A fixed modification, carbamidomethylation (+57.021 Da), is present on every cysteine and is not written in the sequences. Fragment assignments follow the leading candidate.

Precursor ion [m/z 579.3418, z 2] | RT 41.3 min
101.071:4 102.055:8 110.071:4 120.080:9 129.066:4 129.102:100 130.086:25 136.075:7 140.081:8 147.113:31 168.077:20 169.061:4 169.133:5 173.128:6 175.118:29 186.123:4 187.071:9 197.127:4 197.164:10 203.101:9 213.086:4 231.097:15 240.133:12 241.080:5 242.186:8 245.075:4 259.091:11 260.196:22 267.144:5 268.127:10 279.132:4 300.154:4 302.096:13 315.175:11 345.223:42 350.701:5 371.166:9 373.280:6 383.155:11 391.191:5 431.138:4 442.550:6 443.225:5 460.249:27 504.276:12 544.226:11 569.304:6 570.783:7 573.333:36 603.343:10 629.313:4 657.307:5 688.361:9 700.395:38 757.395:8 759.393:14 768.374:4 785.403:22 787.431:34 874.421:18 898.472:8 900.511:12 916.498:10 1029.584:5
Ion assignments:
mz,ion
129.102,y1-H2O
147.113,y1
130.086,y1-NH3
785.403,b7
260.196,y2
916.498,y8
102.055,imm. E
242.186,b2
373.280,y3
1029.584,y9
768.374,b7-NH3
Putative peptide: KLEDEGIILK - 99%
PTMs: none | Elemental formula: C52H92N12O17 | Monoisotopic mass: 1156.6703 Da | Precursor error: -1.1 ppm | Share of listed intensity explained: 29% | Backbone bonds with an ion: 5 of 9 | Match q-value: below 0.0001 | Source protein: HTH asnC-type domain-containing protein (HMPREF9195_01694, A0AA87TE96)

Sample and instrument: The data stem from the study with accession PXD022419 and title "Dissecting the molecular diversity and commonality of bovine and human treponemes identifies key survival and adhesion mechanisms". Protein digestion was performed with trypsin. The experiment used Q Exactive as its mass spectrometer.